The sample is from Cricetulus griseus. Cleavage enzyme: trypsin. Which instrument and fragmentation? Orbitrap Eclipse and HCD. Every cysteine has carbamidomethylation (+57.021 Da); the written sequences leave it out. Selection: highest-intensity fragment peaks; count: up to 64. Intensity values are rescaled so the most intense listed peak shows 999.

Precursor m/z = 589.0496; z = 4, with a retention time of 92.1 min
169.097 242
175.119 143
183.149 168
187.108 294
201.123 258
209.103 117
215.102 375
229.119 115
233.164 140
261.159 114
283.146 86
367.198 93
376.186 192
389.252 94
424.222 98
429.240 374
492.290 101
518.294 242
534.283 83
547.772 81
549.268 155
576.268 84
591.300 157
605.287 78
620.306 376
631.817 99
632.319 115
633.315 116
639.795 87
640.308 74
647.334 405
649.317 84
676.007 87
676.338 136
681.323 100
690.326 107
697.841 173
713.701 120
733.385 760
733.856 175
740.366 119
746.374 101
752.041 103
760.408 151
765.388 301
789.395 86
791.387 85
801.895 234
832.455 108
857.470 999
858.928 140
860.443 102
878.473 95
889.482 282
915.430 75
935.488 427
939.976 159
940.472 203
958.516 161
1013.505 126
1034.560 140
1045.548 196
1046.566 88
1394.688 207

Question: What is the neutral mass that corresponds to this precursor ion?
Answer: 2352.169 Da [(m/z − 1.00728) × 4].

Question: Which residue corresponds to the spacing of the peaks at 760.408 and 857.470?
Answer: With a residue mass of 97.053, proline (P) matches the gap of 97.062.

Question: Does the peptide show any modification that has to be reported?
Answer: No modifications to list.

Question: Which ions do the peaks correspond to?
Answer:
m/z 175.119: y1
m/z 389.252: y3
m/z 518.294: y4
m/z 647.334: y5
m/z 760.408: y6
m/z 857.470: y7
m/z 429.240: y7^2
m/z 958.516: y8
m/z 1045.548: y9
m/z 649.317: y11^2
m/z 1394.688: y12
m/z 697.841: y12^2
m/z 801.895: y14^2
m/z 939.976: y16^2
m/z 1013.505: y17^2
m/z 676.007: y17^3
m/z 713.701: y18^3
m/z 752.041: y19^3
m/z 215.102: b2
m/z 640.308: y11-H2O^2
m/z 620.306: b5-H2O
m/z 733.385: b6-H2O
m/z 187.108: a2
m/z 169.097: int(AP)
m/z 201.123: int(DL-CO)
m/z 209.103: int(HA)
m/z 229.119: int(DL)
m/z 233.164: int(LF-CO)
m/z 261.159: int(LF)
m/z 376.186: int(DLF)
m/z 424.222: int(LFY)
m/z 676.338: y17^3 isotope
m/z 940.472: y16^2 isotope

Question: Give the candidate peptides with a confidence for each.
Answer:
#1 VDLFYLHAPDHSTPIEETLR, near certain

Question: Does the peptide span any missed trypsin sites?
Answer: No missed sites.

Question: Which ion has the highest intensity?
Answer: Peak m/z 857.470 -> y7: the last 7 residues (PIEETLR), charge 1+.

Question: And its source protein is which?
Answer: Aflatoxin B1 aldehyde reductase member 2 isoform X2 (LOC100751755, A0A8C2M8R7), residues 143 to 162; the same sequence is also encoded elsewhere (other genes: 1).

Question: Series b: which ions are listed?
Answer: b2.